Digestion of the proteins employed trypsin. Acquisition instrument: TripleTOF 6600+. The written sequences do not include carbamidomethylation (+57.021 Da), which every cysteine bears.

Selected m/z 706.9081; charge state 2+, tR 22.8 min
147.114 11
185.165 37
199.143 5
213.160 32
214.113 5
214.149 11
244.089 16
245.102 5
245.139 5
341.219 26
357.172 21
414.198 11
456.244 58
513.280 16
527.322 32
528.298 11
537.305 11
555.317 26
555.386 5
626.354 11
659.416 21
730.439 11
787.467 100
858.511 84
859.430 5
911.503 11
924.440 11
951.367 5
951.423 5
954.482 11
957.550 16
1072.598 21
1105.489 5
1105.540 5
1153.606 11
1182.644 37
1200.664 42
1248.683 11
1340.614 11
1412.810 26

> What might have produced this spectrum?
VIQDVAGASIAGALK (secure, 99%)

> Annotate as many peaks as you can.
y1 at 147.11 | a2 at 185.17 | b2 at 213.16 | b3 at 341.22 | int(QDVA) at 414.20 | b4 at 456.24 | a5 at 527.32 | y12-NH3 2+ at 528.30 | b5-H2O at 537.31 | b5 at 555.32 | b6 at 626.35 | y7 at 659.42 | y8 at 730.44 | y9 at 787.47 | y10 at 858.51 | y12 at 1072.60 | b13 at 1153.61 | y13-H2O at 1182.64 | y13 at 1200.66 | b14-H2O at 1248.68 | prec at 1412.81

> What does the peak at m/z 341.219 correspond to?
The peak at m/z 341.219 comes from b3, that is, the first 3 residues (VIQ), charge 1+.